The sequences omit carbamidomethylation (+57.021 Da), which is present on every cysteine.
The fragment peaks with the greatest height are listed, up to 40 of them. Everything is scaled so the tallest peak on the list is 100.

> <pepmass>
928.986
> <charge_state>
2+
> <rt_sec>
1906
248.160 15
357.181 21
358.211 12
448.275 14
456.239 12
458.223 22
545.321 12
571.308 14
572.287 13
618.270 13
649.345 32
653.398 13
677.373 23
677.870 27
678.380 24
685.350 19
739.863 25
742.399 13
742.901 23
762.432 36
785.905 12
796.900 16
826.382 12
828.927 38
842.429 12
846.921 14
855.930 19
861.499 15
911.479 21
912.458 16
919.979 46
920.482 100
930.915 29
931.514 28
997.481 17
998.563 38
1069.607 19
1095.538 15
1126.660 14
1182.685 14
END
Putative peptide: SLSSENGIAHVLNSSLTK
Probability: 99%
Modified residues: none
Elemental formula: C78H133N23O29
Matched intensity: 59%
Bond coverage: 12 of 17
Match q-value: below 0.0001
Precursor neutral mass: 1855.957 Da
Residues the ladder does not order: S1-L2, S3-E5, N13-S14, S15-L16
What each peak is:
m/z 248.160: y2
m/z 448.275: y4
m/z 618.270: b6
m/z 649.345: y6
m/z 677.373: y13^2
m/z 677.870: y13^2+i
m/z 739.863: b15-18^2
m/z 762.432: y7
m/z 796.900: b16-17^2
m/z 828.927: y16^2
m/z 846.921: b17-18^2
m/z 855.930: b17^2
m/z 861.499: y8
m/z 919.979: precursor-18^2
m/z 920.482: precursor-17^2
m/z 998.563: y9
m/z 1069.607: y10
m/z 1095.538: b11
m/z 1182.685: y11

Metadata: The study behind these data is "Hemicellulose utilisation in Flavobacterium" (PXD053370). Sample species: Flavobacterium sp. F52. Experimental condition: strain: DSM2064 (UW101); material: whole cells; medium: minimal A medium with xyloglucan. Enzyme used for proteolysis: trypsin. Data acquired on Orbitrap Fusion.